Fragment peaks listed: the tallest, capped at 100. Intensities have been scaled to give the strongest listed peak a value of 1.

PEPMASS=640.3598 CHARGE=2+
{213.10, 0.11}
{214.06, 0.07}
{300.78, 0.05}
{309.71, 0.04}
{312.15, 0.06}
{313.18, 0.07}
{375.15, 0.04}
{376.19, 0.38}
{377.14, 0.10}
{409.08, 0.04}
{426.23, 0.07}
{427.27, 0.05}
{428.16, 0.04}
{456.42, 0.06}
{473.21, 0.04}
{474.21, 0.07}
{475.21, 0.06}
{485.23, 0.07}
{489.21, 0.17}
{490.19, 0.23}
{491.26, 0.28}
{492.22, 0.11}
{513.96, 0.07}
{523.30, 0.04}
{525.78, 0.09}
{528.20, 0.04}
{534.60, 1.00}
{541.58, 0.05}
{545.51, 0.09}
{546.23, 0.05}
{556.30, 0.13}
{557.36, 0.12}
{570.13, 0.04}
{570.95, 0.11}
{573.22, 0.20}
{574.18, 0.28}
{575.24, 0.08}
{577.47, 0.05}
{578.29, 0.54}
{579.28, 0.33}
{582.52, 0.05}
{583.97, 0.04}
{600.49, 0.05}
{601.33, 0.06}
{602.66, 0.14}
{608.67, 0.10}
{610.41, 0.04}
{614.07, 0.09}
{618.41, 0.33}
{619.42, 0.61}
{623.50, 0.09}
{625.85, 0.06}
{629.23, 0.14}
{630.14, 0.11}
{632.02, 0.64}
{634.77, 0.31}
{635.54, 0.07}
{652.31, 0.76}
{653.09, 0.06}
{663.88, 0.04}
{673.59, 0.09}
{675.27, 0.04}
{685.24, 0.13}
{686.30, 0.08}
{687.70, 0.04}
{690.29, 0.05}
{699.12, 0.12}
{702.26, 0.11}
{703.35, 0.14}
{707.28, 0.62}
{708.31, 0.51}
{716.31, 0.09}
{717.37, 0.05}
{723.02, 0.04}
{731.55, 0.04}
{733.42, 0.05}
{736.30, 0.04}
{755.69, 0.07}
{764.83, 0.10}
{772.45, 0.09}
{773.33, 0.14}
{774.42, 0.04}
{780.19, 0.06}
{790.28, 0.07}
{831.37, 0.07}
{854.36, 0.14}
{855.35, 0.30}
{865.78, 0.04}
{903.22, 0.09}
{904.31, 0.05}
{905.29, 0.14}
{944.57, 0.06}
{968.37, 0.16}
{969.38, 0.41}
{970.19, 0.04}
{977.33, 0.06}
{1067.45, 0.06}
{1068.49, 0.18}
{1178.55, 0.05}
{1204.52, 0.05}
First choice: LVVNFESDK[TMT6plex]
Reliability: 99%
Modifications: a TMT 6/10/11-plex tag on K9
Molecular formula: C55[13C]4H95N12[15N]O18
Explained intensity: 31%
Species: Homo sapiens
Peak labels: b2+ at 213.10, b3+ at 312.15, y1+ at 376.19, y1+ iso1 at 377.14, b4-NH3+ at 409.08, b4+ at 426.23, y2-H2O+ at 473.21, y2-NH3+ at 474.21, y2+ at 491.26, y2+ iso1 at 492.22, y7++ at 534.60, b5-NH3+ at 556.30, b5+ at 573.22, y3+ at 578.29, b6-NH3+ at 685.24, y4-NH3+ at 690.29, b6+ at 702.26, y4+ at 707.28, y5+ at 854.36, y6+ at 968.37, y7+ at 1067.45

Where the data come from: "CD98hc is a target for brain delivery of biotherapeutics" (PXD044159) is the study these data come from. The sample comes from Homo sapiens. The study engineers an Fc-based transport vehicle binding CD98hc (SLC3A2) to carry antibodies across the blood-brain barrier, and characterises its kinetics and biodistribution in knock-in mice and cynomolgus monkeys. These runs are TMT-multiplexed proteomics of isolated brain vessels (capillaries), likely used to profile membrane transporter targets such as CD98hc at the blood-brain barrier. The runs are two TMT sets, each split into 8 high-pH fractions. Proteins were cut into peptides with trypsin. Instrument: Orbitrap Fusion; fragmentation: CID. Low-resolution MS/MS; allow 0.5 m/z on fragment masses.